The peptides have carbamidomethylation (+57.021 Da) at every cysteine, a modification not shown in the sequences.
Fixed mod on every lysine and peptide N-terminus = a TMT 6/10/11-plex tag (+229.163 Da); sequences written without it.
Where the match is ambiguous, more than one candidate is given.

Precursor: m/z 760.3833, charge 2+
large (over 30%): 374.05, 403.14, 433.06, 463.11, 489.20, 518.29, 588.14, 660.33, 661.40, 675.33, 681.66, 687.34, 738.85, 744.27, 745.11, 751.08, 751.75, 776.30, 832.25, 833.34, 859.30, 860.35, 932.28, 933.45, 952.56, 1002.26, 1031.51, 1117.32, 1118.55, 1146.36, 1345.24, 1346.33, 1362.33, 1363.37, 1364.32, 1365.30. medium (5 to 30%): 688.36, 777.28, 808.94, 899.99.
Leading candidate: GSPGFTPEDLDR
Estimated probability: 0.98
Other possibilities: -
PTMs: only the fixed ones
Chemical formula: C63[13C]4H103N16[15N]O23
Precursor mass error: +0.2 ppm
Cleavages seen: 5 of 11
Protein: Breast cancer anti-estrogen resistance protein 1 (Bcar1, Q61140)
Protein's organism: Mus musculus
Measured neutral mass: 1518.752 Da
Ion assignments: y3 = 403.14; y4 = 518.29; y6 = 744.27; y10 = 1146.36; b2 = 374.05; b5 = 675.33; b6 = 776.30; b8 = 1002.26; b9 = 1117.32; precursor-H2O++ = 751.08; y6 iso1 = 745.11; b6 iso1 = 777.28

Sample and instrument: Organisms in this study: Homo sapiens and Mus musculus. The sample: material: hippocampus; tmt channels: Ubqln2 knockout and wild type littermates mixed; method: TMT10-plex SPS-MS3, Orbitrap Fusion; fraction: 8. The proteins underwent trypsin digestion. The fragments were produced by CID. Fragment m/z values are accurate only to about 0.5.